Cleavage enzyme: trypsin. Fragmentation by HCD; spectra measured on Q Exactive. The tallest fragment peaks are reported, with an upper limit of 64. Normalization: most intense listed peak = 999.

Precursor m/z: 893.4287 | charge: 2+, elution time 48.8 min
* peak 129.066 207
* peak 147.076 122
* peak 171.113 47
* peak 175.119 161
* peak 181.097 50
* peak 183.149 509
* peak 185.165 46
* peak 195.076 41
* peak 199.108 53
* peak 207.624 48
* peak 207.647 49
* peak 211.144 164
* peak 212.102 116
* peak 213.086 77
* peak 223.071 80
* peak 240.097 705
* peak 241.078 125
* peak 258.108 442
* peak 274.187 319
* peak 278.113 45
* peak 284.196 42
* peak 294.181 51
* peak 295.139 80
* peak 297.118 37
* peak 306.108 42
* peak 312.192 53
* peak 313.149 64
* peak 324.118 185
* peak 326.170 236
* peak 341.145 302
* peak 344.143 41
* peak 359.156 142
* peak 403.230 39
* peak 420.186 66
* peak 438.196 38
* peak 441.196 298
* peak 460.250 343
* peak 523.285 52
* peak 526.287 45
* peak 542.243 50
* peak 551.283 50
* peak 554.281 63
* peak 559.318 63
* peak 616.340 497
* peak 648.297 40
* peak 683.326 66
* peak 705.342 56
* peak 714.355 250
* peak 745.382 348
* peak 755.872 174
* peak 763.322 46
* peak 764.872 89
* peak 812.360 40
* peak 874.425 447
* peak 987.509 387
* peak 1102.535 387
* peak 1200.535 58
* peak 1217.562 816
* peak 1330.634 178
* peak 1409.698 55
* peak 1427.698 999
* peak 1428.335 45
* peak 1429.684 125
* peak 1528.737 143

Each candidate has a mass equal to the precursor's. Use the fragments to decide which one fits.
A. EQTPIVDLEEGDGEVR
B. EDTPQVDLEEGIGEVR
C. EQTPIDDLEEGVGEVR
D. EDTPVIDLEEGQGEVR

EQTPIDDLEEGVGEVR, listed as C.

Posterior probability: 0.99
Annotated peaks:
171.113  internal TP-CO
175.119  y1
181.097  internal TP-H2O
183.149  internal PI-CO
199.108  internal TP
211.144  internal PI
240.097  b2-H2O
241.078  b2-NH3
258.108  b2
274.187  y2
294.181  internal TPI-H2O
312.192  internal TPI
326.170  internal PID
341.145  b3-H2O
344.143  internal IDD
359.156  b3
403.230  y3
438.196  b4-H2O
441.196  internal PIDD
460.250  y4
551.283  b5-H2O
554.281  internal PIDDL
559.318  y5
616.340  y6
683.326  internal PIDDLE
705.342  y13-H2O²⁺
714.355  y13²⁺
745.382  y7
755.872  y14-H2O²⁺
764.872  y14²⁺
874.425  y8
987.509  y9
1102.535  y10
1200.535  y11-NH3
1217.562  y11
1330.634  y12
1409.698  y13-H2O
1427.698  y13
1528.737  y14